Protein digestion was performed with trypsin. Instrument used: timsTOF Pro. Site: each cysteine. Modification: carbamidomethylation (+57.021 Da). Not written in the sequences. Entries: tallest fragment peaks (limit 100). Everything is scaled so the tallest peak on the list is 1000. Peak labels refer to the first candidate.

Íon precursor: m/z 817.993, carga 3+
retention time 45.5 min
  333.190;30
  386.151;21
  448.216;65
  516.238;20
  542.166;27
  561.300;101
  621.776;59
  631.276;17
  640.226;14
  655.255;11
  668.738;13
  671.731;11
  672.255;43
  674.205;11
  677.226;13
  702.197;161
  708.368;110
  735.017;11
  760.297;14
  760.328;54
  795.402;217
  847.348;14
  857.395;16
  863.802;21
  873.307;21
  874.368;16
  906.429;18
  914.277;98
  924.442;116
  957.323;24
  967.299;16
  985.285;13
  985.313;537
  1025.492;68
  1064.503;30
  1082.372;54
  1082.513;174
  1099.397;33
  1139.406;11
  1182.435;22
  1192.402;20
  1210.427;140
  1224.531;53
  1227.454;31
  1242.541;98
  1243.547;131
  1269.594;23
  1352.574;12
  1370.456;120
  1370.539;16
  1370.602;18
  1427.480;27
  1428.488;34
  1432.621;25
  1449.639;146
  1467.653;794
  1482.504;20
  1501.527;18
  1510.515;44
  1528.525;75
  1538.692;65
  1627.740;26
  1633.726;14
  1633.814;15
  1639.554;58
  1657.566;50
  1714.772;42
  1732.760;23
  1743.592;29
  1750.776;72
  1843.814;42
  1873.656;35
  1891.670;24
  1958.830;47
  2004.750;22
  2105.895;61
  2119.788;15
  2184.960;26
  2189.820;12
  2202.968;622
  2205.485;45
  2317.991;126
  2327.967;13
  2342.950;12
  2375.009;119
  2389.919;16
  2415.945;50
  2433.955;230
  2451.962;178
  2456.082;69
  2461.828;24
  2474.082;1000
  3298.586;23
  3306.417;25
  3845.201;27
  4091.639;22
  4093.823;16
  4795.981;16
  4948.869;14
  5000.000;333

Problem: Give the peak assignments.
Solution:
333.190: y3
448.216: y4
561.300: y5
708.368: y6
795.402: y7
924.442: y8
1025.492: y9
1082.513: y10
1242.541: y11
621.776: y11++
1370.602: y12
1467.653: y13
1538.692: y14
1750.776: y16
542.166: b4
702.197: b5
914.277: b7
985.313: b8
1082.372: b9
1210.427: b10
1370.456: b11
1427.480: b12
1528.525: b13
1657.566: b14
1891.670: b16
2004.750: b17
2119.788: b18
906.429: y8-H2O
1064.503: y10-H2O
1224.531: y11-H2O
1449.639: y13-H2O
1732.760: y16-H2O
967.299: b8-H2O
1510.515: b13-H2O
1639.554: b14-H2O
863.802: b15-H2O++
1873.656: b16-H2O
674.205: a5
957.323: a8
1182.435: a10
2451.962: prec
386.151: int. PQC
1243.547: y11 isotope
1428.488: b12 isotope

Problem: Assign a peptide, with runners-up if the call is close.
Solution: DCHECPDAPQCGTESFLDASR - 0.99

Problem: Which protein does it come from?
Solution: Sodefrin repeats A (B3G3Z6), residues 1195 to 1215; the same sequence is also encoded elsewhere (other genes: 1).

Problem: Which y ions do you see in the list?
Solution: y3, y4, y5, y6, y7, y8, y9, y10, y11, y12, y13, y14 and y16.

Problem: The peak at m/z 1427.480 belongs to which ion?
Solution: Ion b12 is the peak at m/z 1427.480: the first 12 residues (DCHECPDAPQCG), charge 1+.

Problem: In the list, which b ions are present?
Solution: b4, b5, b7, b8, b9, b10, b11, b12, b13, b14, b16, b17 and b18.